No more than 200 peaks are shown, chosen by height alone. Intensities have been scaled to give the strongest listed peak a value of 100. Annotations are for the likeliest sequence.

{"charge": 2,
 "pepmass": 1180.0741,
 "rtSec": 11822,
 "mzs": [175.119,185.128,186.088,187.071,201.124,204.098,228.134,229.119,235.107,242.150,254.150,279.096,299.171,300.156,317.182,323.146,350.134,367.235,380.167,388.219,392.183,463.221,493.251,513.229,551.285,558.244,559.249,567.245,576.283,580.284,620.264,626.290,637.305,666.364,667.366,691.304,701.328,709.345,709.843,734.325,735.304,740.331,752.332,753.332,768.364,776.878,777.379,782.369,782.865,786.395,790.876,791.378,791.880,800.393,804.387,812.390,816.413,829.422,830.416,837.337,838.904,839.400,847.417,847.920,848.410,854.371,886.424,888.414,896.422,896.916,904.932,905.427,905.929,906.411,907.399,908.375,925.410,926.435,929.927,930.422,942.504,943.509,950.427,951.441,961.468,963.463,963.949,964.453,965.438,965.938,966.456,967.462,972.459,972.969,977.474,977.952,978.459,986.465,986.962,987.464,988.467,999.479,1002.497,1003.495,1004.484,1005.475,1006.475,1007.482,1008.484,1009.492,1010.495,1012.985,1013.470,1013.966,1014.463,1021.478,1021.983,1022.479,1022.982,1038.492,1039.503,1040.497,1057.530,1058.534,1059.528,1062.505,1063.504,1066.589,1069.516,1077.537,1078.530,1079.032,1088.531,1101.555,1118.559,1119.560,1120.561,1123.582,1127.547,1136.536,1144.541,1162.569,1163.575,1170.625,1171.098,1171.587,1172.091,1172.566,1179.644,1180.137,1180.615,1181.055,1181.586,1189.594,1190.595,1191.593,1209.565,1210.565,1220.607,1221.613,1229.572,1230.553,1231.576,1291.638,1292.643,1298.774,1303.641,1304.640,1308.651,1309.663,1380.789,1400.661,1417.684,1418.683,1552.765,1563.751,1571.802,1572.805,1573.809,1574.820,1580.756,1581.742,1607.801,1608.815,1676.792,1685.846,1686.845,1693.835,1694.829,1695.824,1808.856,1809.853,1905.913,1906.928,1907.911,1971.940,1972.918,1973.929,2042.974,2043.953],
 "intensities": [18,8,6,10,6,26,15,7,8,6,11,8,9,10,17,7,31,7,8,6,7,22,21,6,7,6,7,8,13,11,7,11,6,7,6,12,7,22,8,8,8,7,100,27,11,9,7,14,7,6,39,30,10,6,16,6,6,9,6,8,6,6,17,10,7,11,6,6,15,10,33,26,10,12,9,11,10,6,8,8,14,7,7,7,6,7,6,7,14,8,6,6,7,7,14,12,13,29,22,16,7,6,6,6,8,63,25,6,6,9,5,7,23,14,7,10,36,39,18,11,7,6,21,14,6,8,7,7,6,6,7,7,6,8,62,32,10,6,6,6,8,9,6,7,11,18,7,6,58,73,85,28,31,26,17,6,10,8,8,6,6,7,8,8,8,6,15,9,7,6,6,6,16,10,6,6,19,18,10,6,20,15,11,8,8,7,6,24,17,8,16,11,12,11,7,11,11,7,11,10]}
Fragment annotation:
mz,ion
204.10,y2 +NA
317.18,y3 +I
388.22,y4 +A
551.29,y5 +Y
1607.80,y15
1144.54,y22 2+
186.09,b2 +AN
323.15,b3 +H
380.17,b4 +G
493.25,b5 +I
580.28,b6 +S
637.31,b7 +G
752.33,b8 +D
906.41,b10 +PG
1005.48,b11 +V
1118.56,b12 +I
1189.59,b13 +A
1303.64,b14 +N
1417.68,b15 +N
709.35,b15 2+
1580.76,b16 +Y
790.88,b16 2+
1693.84,b17 +I
847.42,b17 2+
1808.86,b18 +D
904.93,b18 2+
1971.94,b19 +Y
986.47,b19 2+
2042.97,b20 +A
1021.98,b20 2+
1078.53,b21 2+ +I
187.07,y2-NH3
299.17,y3-H2O
300.16,y3-NH3
1038.49,y9-H2O
734.33,b8-H2O
735.30,b8-NH3
1171.59,b13-H2O
1172.57,b13-NH3
1400.66,b15-NH3
782.37,b16-NH3 2+
1676.79,b17-NH3
838.90,b17-NH3 2+
896.42,b18-NH3 2+
977.95,b19-NH3 2+
1012.99,b20-H2O 2+
1013.47,b20-NH3 2+
1069.52,b21-H2O 2+
977.47,a11
185.13,int IA
201.12,int IS
228.13,int IN
229.12,int ID
235.11,int YA
254.15,int PGV
279.10,int DY
350.13,int DYA
367.24,int PGVI
392.18,int YID
463.22,int IDYA
709.84,b15 2+ isotope
753.33,b8 isotope
782.87,b16-NH3 2+ isotope
791.38,b16 2+ isotope
791.88,b16 2+ 2nd isotope
839.40,b17-NH3 2+ isotope
847.92,b17 2+ isotope
896.92,b18-NH3 2+ isotope
905.43,b18 2+ isotope
905.93,b18 2+ 2nd isotope
978.46,b19-NH3 2+ isotope
986.96,b19 2+ isotope
987.46,b19 2+ 2nd isotope
1006.48,b11 isotope
1007.48,b11 2nd isotope
1008.48,b11 3rd isotope
1013.97,b20-NH3 2+ isotope
1014.46,b20-NH3 2+ 2nd isotope
1022.48,b20 2+ isotope
1022.98,b20 2+ 2nd isotope
1039.50,y9-H2O isotope
1079.03,b21 2+ isotope
1119.56,b12 isotope
1120.56,b12 2nd isotope
1190.60,b13 isotope
1191.59,b13 2nd isotope
1304.64,b14 isotope
1418.68,b15 isotope
1608.82,y15 isotope
1694.83,b17 isotope
1695.82,b17 2nd isotope
1809.85,b18 isotope
Peptide candidates:
- ANHGISGDPGVIANNYIDYAINA (high)
Modified residues: none | Error: +4.1 ppm | Share of listed intensity explained: 56% | Backbone bonds with an ion: 20 of 22 | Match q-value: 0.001 | Order not shown by the fragments: P9-G10, N22-A23

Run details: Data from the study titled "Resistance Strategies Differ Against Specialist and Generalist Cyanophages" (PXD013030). Sample conditions: organism: Synechococcus; treatment: cyanophage infection. Proteins were subjected to digestion with trypsin. Peptides were fragmented with HCD and the spectra were recorded on Q Exactive.